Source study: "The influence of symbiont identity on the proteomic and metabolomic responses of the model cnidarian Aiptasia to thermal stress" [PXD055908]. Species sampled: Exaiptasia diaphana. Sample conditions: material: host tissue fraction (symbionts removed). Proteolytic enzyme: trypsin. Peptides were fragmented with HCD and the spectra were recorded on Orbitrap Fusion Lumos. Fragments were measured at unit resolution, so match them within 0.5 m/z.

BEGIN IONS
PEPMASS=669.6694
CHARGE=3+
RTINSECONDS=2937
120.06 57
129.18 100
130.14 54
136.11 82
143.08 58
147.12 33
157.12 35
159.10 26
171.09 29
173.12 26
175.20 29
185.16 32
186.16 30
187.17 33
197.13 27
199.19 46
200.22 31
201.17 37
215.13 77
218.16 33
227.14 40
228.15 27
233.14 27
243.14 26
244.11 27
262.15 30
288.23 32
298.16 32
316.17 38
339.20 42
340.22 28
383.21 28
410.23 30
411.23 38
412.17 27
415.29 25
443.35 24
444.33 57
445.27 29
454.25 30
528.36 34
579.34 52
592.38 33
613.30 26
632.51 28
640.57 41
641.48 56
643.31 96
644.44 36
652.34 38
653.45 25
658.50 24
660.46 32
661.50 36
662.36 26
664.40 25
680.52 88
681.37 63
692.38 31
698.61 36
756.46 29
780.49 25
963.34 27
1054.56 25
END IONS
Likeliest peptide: ELNAAIDPENALLPSHM(ox)R, probable, 90%
Modifications: oxidation on M17; Monoisotopic mass: 2005.9891 Da; Error: -1.4 ppm; Explained intensity: 19%; Bonds covered: 7 of 17; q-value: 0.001; Measured neutral mass: 2005.986 Da
Peak identities:
  157.12 y(1)-H2O
  175.20 y(1)
  215.13 a(2)
  243.14 b(2)
  410.23 b(4)-H2O
  592.38 y(10)++
  643.31 y(5)
  644.44 y(5) isotope
  698.61 y(12)++
  756.46 y(6)
  1054.56 y(9)